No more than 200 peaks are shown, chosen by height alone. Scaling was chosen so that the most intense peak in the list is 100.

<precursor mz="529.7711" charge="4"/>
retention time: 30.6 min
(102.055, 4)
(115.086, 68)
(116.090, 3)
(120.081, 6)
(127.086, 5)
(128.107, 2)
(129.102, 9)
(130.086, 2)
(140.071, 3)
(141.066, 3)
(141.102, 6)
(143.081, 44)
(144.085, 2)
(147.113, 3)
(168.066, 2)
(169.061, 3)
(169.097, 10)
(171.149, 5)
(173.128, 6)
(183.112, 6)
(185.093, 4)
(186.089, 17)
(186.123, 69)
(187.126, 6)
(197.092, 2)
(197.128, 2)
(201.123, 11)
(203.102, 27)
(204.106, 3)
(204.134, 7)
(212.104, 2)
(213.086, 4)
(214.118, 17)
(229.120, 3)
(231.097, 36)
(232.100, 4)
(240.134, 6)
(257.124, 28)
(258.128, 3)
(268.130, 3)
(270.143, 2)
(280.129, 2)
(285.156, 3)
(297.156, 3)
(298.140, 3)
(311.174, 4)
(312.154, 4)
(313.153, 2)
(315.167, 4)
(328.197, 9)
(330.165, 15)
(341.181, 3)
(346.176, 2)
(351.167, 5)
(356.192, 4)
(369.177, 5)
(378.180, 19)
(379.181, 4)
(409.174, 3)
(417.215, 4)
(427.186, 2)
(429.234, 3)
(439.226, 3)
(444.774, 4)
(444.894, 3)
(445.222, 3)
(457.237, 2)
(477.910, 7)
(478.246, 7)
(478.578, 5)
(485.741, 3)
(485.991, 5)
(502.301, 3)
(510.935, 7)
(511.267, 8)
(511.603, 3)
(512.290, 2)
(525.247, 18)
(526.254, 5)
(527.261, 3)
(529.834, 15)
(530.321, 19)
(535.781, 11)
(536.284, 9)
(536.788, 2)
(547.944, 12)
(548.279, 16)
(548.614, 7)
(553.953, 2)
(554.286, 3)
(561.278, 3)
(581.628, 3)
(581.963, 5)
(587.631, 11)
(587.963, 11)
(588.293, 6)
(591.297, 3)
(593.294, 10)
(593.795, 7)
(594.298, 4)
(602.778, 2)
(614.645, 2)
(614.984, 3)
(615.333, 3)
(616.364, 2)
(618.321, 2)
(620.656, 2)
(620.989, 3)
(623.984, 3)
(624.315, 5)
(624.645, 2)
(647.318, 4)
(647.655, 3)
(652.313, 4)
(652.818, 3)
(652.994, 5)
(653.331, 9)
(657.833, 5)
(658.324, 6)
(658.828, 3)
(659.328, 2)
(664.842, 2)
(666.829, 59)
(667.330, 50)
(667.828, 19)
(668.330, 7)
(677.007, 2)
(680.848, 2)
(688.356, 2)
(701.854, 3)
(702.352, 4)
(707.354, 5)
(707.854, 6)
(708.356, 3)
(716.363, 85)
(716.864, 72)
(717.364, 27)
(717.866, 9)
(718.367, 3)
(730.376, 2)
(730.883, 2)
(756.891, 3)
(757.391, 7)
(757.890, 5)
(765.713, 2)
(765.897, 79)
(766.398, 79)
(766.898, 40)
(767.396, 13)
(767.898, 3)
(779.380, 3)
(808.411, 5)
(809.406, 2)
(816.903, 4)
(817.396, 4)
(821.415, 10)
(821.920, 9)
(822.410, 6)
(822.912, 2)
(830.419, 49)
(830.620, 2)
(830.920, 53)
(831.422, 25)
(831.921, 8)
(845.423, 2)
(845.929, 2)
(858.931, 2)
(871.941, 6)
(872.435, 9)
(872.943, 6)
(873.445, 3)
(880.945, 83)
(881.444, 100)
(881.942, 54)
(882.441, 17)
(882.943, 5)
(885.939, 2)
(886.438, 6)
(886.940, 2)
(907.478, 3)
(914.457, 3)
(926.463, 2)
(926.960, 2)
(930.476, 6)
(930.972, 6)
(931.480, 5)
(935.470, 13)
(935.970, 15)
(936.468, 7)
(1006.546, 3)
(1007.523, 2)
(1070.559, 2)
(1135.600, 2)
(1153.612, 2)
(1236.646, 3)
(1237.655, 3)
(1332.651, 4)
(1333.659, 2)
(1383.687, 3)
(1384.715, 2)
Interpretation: AANVTEVVFDRGGFKFC[Propionamide]GK
Match probability: 0.90
Other candidates: nothing close
Modified residues: propionamide on C17
Elemental formula: C95H146N26O27S
Intensity explained: 80%
Protein: Large ribosomal subunit protein uL18 (rplR, B2UQM6)
Position in protein: 87-105
Measured neutral mass: 2115.055 Da
Matched peaks: 102.055 is E immonium, 115.086 is a(2), 116.090 is a(2) isotope, 120.081 is F immonium, 129.102 is y(1)-H2O, 130.086 is y(1)-NH3, 143.081 is b(2), 144.085 is b(2) isotope, 147.113 is y(1), 173.128 is int VT-CO, 183.112 is int VT-H2O, 186.089 is int AN, 186.123 is y(2)-H2O, 187.126 is y(2)-H2O isotope, 201.123 is int VT, 203.102 is int TE-CO, 204.106 is int TE-CO isotope, 204.134 is y(2), 213.086 is int TE-H2O, 214.118 is int NV, 229.120 is int EV, 231.097 is int TE, 232.100 is int TE isotope, 257.124 is b(3), 258.128 is b(3) isotope, 285.156 is int ANV, 297.156 is int NVT-H2O, 312.154 is int VTE-H2O, 315.167 is int NVT, 328.197 is a(4), 330.165 is int VTE, 356.192 is b(4), 378.180 is y(3), 379.181 is y(3) isotope, 429.234 is int VTEV, 439.226 is b(5)-H2O, 457.237 is b(5), 477.910 is y(12)+++, 478.246 is y(12)+++ isotope, 478.578 is y(12)+++ 2nd isotope, 510.935 is y(13)+++, 511.267 is y(13)+++ isotope, 511.603 is y(13)+++ 2nd isotope, 525.247 is y(4), 526.254 is y(4) isotope, 527.261 is y(4) 2nd isotope, 535.781 is y(9)++, 536.284 is y(9)++ isotope, 536.788 is y(9)++ 2nd isotope, 553.953 is y(14)+++, 554.286 is y(14)+++ isotope, 587.631 is y(15)+++, 587.963 is y(15)+++ isotope, 588.293 is y(15)+++ 2nd isotope, 593.294 is y(10)++, 593.795 is y(10)++ isotope, 594.298 is y(10)++ 2nd isotope, 620.656 is y(16)+++, 620.989 is y(16)+++ isotope, 666.829 is y(11)++, 667.330 is y(11)++ isotope, 667.828 is y(11)++ 2nd isotope, 668.330 is y(11)++ 3rd isotope, 707.354 is y(12)-H2O++, 707.854 is y(12)-NH3++, 708.356 is y(12)-NH3++ isotope, 716.363 is y(12)++, 716.864 is y(12)++ isotope, 717.364 is y(12)++ 2nd isotope, 717.866 is y(12)++ 3rd isotope, 756.891 is y(13)-H2O++, 757.391 is y(13)-NH3++, 757.890 is y(13)-NH3++ isotope, 765.897 is y(13)++, 766.398 is y(13)++ isotope, 766.898 is y(13)++ 2nd isotope, 767.396 is y(13)++ 3rd isotope, 821.415 is y(14)-H2O++, 821.920 is y(14)-H2O++ isotope, 830.419 is y(14)++, 830.920 is y(14)++ isotope, 831.422 is y(14)++ 2nd isotope, 831.921 is y(14)++ 3rd isotope, 871.941 is y(15)-H2O++, 872.435 is y(15)-NH3++, 872.943 is y(15)-NH3++ isotope, 873.445 is y(15)-NH3++ 2nd isotope, 880.945 is y(15)++, 881.444 is y(15)++ isotope, 881.942 is y(15)++ 2nd isotope, 882.441 is y(15)++ 3rd isotope, 914.457 is y(8), 930.476 is y(16)++, 930.972 is y(16)++ isotope, 931.480 is y(16)++ 2nd isotope, 1070.559 is y(9), 1332.651 is y(11), 1333.659 is y(11) isotope

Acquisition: The sample derives from Akkermansia muciniphila ATCC BAA-835. Recorded for this sample: strain: MucT (ATCC BAA-835); material: cells; medium: basal medium; treatment: vehicle control; time: 21 h. Peptides were produced with trypsin as the protease. The instrument was Orbitrap Exploris 480, and the fragmentation method was HCD.